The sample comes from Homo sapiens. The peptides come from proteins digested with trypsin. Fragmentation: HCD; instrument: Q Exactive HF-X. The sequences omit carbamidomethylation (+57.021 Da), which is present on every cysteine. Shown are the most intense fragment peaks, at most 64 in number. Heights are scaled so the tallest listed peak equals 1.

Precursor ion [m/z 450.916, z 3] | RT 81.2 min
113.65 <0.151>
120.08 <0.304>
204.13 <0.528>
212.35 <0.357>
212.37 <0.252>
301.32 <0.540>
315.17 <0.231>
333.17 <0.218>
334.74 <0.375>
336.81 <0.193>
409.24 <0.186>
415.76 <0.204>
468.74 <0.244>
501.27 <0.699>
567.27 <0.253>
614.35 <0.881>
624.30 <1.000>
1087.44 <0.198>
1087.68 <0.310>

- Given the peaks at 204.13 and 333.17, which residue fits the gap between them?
  The peaks are 129.04 apart, matching glutamate (E) with residue mass 129.04.

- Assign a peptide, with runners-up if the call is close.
  #1 KSVADLLGSFEGK	99%

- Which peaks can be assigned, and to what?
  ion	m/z
y2	204.13
y3	333.17
y5	567.27
y6	624.30
b5	501.27
b6	614.35
y3-18	315.17
F immonium	120.08

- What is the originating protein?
  Coiled-coil domain-containing protein 80 (CCDC80, Q76M96), residues 610 to 622.

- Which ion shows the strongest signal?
  m/z 624.30 corresponds to y6, i.e. the last 6 residues (GSFEGK), charge 1+.